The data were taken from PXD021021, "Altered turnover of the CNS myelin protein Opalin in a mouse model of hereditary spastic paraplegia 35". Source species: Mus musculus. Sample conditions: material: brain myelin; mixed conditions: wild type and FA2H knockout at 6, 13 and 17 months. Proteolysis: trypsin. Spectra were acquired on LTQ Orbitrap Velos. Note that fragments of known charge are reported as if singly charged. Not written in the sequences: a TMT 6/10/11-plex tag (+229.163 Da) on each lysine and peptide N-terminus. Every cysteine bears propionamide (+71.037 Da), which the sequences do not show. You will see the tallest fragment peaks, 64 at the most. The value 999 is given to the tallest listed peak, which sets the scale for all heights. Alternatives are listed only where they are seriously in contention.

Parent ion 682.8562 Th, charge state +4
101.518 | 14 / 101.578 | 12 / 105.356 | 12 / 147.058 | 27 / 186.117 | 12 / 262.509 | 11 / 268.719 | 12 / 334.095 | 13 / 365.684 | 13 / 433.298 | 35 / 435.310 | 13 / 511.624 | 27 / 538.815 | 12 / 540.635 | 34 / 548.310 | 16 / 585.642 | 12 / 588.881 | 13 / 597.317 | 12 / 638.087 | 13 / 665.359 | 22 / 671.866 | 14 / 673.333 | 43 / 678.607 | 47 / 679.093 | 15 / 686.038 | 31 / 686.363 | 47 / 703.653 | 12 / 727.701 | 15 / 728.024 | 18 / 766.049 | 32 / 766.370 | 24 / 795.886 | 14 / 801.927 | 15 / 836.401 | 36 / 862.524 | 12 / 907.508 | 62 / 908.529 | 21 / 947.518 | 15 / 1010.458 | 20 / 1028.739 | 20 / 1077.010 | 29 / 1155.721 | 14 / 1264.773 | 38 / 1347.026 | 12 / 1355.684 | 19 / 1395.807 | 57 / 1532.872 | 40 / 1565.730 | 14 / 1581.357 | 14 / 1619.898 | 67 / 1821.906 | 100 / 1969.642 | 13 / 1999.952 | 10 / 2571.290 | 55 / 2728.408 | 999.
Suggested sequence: EQADYCVSHMKPYVDGK (confidence 99%)
Elemental formula: C112[13C]12H193N26[15N]3O35S2; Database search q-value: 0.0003; Source protein: Spectrin alpha chain, non-erythrocytic 1 (Sptan1, P16546); Species: Mus musculus; Measured neutral mass: 2727.396 Da; Stretches of unproven order: E1-D4, P12-V14, G16-K17
Fragment ions:
- 2728.408: precursor+
- 1821.906: b11+
- 1619.898: y10+
- 907.508: y6+
- 1395.807: y8+
- 678.607: precursor-NH3++++
- 673.333: b4+
- 1532.872: y9+
- 1264.773: y7+
- 836.401: b5+
- 433.298: y2+
- 540.635: y10+++
- 766.049: b15+++
- 686.038: y13+++
- 511.624: y9+++
- 1010.458: b6+
- 727.701: b14+++
- 801.927: y10-NH3++